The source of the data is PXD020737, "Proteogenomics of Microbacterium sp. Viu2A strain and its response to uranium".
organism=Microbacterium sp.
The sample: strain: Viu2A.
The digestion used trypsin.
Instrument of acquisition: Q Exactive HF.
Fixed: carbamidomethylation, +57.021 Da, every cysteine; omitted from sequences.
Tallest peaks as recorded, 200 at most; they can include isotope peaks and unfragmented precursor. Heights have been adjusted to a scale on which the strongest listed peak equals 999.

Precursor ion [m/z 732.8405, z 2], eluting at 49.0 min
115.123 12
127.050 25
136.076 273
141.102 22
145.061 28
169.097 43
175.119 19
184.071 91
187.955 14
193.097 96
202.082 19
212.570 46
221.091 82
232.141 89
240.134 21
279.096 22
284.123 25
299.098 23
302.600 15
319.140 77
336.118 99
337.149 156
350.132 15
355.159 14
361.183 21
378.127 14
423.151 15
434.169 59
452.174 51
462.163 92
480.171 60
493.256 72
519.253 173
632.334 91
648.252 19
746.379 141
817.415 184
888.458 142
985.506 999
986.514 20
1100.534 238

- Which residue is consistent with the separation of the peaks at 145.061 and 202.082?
  The spacing comes out at 57.021. That corresponds to glycine (G), residue mass 57.021.

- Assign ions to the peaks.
  y1 175.119 | y2 232.141 | y3 361.183 | y5 519.253 | y6 632.334 | y7 746.379 | y8 817.415 | y9 888.458 | y10 985.506 | y10++ 493.256 | y11 1100.534 | b2 145.061 | b3 202.082 | b5 480.171 | b2-H2O 127.050 | b3-H2O 184.071 | b5-H2O 462.163 | a5 452.174 | int. PA-CO 141.102 | int. PA 169.097 | int. GY-CO 193.097 | int. GY 221.091 | int. PAA 240.134 | int. YD 279.096 | int. DPA 284.123 | int. GYD 336.118 | int. DPAA 355.159 | int. SGYD 423.151 | immonium Y 136.076 | y10 iso1 986.514

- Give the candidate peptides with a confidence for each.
  GSGYDPAANLGTEGR
Confidence: secure, 99%

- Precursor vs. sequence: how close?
  The calculated value is m/z 732.8393, and the resulting error is +1.6 ppm.

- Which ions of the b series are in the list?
  b2, b3 and b5.